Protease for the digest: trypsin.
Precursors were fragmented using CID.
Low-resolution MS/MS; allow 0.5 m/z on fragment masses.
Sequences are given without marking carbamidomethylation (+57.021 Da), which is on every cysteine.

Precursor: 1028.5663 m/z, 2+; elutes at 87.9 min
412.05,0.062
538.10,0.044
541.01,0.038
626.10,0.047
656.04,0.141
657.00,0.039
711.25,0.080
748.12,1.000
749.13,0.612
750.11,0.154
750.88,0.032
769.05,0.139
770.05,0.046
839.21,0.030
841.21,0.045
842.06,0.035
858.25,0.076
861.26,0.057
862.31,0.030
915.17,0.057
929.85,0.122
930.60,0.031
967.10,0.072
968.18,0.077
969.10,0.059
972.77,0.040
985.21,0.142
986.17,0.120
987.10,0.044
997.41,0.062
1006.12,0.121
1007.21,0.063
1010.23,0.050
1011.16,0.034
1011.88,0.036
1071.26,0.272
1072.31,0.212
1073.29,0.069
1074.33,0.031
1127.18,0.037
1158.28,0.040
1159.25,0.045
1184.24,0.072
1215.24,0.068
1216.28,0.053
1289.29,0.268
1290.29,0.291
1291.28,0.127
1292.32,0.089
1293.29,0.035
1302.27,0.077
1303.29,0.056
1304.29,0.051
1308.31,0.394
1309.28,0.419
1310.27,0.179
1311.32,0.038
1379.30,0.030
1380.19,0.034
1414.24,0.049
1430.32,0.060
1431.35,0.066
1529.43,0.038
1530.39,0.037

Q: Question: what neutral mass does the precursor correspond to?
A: 2055.118 Da, the result of (m/z minus 1.00728) times 2.

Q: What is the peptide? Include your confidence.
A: NLLWVQSGSPLIPLSEFR [confident, 99%]

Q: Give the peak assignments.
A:
y4	538.10
b5	626.10
y6	748.12
y6 iso1	749.13
b7	841.21
y15++	858.25
y7	861.26
y7 iso1	862.31
b9-H2O	967.10
b9-NH3	968.18
b9-NH3 iso1	969.10
b9	985.21
y9	1071.26
y9 iso1	1072.31
y10	1158.28
y11	1215.24
y11 iso1	1216.28
b12-H2O	1290.29
b12-H2O iso1	1291.28
y12	1302.27
y12 iso1	1303.29
b12	1308.31
y13	1430.32
y13 iso1	1431.35
y14	1529.43
y14 iso1	1530.39

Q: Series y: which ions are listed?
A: y4, y6, y7, y9, y10, y11, y12, y13, y14 and y15.

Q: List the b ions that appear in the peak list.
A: b5, b7, b9 and b12.